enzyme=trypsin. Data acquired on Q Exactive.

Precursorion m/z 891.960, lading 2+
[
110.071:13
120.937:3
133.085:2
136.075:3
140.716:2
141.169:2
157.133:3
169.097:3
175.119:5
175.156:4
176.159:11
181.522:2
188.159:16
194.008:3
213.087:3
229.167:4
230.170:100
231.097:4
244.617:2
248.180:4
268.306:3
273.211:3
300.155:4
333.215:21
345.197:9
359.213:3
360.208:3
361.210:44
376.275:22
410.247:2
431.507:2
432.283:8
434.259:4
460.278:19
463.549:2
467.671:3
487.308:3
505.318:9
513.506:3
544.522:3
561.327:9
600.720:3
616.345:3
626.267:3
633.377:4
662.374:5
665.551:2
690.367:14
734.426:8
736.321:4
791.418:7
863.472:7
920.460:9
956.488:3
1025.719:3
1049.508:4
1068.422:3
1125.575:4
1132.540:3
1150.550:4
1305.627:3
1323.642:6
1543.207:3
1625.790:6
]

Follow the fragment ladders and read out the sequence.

The neutral mass is 1781.905 Da for the 2+ precursor at m/z 891.960.

Starting from water plus a proton (19.018), the y series reads from the C-terminus:
y1 376.275: +357.257 = K(+229.16)
y2 505.318: +129.043 = E
y3 633.377: +128.059 = Q
y4 734.426: +101.049 = T
y5 863.472: +129.046 = E
y ion 1323.642: +460.170 = residues not identified by this step
Interval from the last y ion to the full peptide (MH+): 459.27 = possibly E + T, or M + V, after taking off the terminal +229.16

b series, read from the N-terminus, starting from a proton (1.007):
b1 361.210: +360.203 = M with the terminal +229.16
b2 460.278: +99.068 = V
b3 561.327: +101.049 = T
b4 690.367: +129.040 = E
b5 791.418: +101.051 = T
b6 920.460: +129.042 = E
b7 1049.508: +129.048 = E
b8 1150.550: +101.042 = T
Subtracting water and the last b ion from MH+: 614.35 = residues not identified by this step

We match the spectrum to [TMT6plex]-MVTETEETQEK[TMT6plex], calculated mass 1781.912 Da.

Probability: 99%
What each peak is: 213.09 = int TE-H2O | 230.17 = whole tag | 231.10 = int TE | 333.22 = a1 | 361.21 = b1 | 376.28 = y1 | 432.28 = a2 | 460.28 = b2 | 487.31 = y2-H2O | 505.32 = y2 | 561.33 = b3 | 616.35 = y3-NH3 | 633.38 = y3 | 662.37 = a4 | 690.37 = b4 | 734.43 = y4 | 791.42 = b5 | 863.47 = y5 | 920.46 = b6 | 1049.51 = b7 | 1132.54 = b8-H2O | 1150.55 = b8 | 1305.63 = y9-H2O | 1323.64 = y9